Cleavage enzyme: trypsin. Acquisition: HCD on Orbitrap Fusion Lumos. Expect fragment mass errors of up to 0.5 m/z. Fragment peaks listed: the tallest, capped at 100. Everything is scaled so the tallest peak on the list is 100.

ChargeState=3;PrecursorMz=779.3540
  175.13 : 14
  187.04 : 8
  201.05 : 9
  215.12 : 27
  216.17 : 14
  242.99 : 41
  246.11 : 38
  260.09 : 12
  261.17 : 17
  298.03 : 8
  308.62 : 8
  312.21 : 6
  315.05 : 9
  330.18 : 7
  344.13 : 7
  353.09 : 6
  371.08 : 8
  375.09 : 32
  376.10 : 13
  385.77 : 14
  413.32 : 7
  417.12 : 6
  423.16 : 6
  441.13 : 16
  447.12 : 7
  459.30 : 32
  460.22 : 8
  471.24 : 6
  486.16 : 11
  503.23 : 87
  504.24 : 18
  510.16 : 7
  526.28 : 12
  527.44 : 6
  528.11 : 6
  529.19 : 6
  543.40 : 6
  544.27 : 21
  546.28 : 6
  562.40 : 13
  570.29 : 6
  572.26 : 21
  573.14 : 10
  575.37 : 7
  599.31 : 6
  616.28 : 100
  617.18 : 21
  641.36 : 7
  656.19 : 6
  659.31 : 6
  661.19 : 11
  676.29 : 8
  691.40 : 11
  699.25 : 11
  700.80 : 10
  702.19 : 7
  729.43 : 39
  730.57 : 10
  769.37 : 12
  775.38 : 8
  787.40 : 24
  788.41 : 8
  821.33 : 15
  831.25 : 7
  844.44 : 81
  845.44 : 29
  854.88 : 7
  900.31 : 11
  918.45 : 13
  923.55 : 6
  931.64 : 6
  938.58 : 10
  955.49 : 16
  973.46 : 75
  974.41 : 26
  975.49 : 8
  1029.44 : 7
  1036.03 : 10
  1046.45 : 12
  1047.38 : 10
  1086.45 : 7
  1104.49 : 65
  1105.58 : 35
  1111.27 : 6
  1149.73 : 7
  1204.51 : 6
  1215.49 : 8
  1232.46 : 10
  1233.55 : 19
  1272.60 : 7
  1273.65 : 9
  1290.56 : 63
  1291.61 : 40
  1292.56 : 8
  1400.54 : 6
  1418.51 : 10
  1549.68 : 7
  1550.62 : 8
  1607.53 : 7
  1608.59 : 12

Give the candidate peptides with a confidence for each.
LETDISQMQGEMEDILQEAR - high, 90%

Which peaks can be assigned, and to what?
175.13 is y1+ +R | 246.11 is y2+ +A | 375.09 is y3+ +E | 503.23 is y4+ +Q | 616.28 is y5+ +L | 308.62 is y5++ | 729.43 is y6+ +I | 844.44 is y7+ +D | 973.46 is y8+ +E | 1104.49 is y9+ +M | 1233.55 is y10+ +E | 1290.56 is y11+ +G | 1418.51 is y12+ +Q | 1549.68 is y13+ +M | 775.38 is y13++ | 242.99 is b2+ +LE | 344.13 is b3+ +T | 459.30 is b4+ +D | 572.26 is b5+ +I | 659.31 is b6+ +S | 787.40 is b7+ +Q | 918.45 is b8+ +M | 1046.45 is b9+ +Q | 1232.46 is b11+ +GE | 1607.53 is b14+ +MED | 486.16 is y4-NH3+ | 599.31 is y5-NH3+ | 955.49 is y8-H2O+ | 1272.60 is y11-H2O+ | 700.80 is y12-H2O++ | 441.13 is b4-H2O+ | 641.36 is b6-H2O+ | 769.37 is b7-H2O+ | 900.31 is b8-H2O+ | 1029.44 is b9-NH3+ | 543.40 is b10-H2O++ | 215.12 is a2+ | 544.27 is a5+ | 460.22 is b4+ M+1 | 504.24 is y4+ M+1 | 573.14 is b5+ M+1 | 617.18 is y5+ M+1 | 730.57 is y6+ M+1 | 788.41 is b7+ M+1 | 845.44 is y7+ M+1 | 974.41 is y8+ M+1 | 1105.58 is y9+ M+1 | 1291.61 is y11+ M+1